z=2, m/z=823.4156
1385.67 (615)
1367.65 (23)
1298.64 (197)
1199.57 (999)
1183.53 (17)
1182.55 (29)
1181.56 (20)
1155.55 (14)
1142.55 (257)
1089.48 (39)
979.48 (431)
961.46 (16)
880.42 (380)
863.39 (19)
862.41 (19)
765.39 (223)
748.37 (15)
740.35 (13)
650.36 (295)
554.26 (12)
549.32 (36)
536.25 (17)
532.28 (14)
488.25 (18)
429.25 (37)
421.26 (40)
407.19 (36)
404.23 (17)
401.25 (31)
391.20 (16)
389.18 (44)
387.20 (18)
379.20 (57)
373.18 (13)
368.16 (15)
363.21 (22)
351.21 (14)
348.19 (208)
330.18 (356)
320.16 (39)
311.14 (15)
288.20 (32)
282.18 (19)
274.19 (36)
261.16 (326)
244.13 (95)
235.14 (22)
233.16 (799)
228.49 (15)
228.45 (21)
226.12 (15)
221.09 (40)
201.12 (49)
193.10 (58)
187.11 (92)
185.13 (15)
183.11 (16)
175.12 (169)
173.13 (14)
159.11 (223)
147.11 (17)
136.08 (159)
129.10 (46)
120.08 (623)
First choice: FISVGYVDDTQFVR
Certainty: 99%
Modifications: none
Theoretical neutral mass: 1644.8148 Da
Precursor error: +1.1 ppm
Intensity explained: 92%
Bonds covered: 12 of 13
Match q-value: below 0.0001
Order taken from the database: F1-I2
Interpreted peaks:
175.12 → y1+
274.19 → y2+
421.26 → y3+
549.32 → y4+
650.36 → y5+
765.39 → y6+
880.42 → y7+
979.48 → y8+
1142.55 → y9+
1199.57 → y10+
1298.64 → y11+
1385.67 → y12+
261.16 → b2+
348.19 → b3+
404.23 → y3-NH3+
532.28 → y4-NH3+
862.41 → y7-H2O+
863.39 → y7-NH3+
1181.56 → y10-H2O+
1182.55 → y10-NH3+
330.18 → b3-H2O+
429.25 → b4-H2O+
233.16 → a2+
159.11 → int(SV-CO)
173.13 → int(IS-CO)
183.11 → int(IS-H2O)
187.11 → int(SV)
193.10 → int(GY-CO)
201.12 → int(IS)
221.09 → int(GY)
226.12 → int(SVG-H2O)
244.13 → int(SVG)
320.16 → int(VGY)
407.19 → int(SVGY)
120.08 → F immonium
136.08 → Y immonium

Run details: Organism: Homo sapiens. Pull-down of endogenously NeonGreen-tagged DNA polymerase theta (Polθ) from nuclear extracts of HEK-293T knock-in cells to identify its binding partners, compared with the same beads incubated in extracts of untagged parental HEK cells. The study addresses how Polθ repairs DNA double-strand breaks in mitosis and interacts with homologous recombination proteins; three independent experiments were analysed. The sample: strain: HEK-293T; material: nuclear extract; extract: mNeonGreen-Trap immunoprecipitation. enzyme=trypsin. The instrument was Orbitrap Exploris 480, and the fragmentation method was HCD.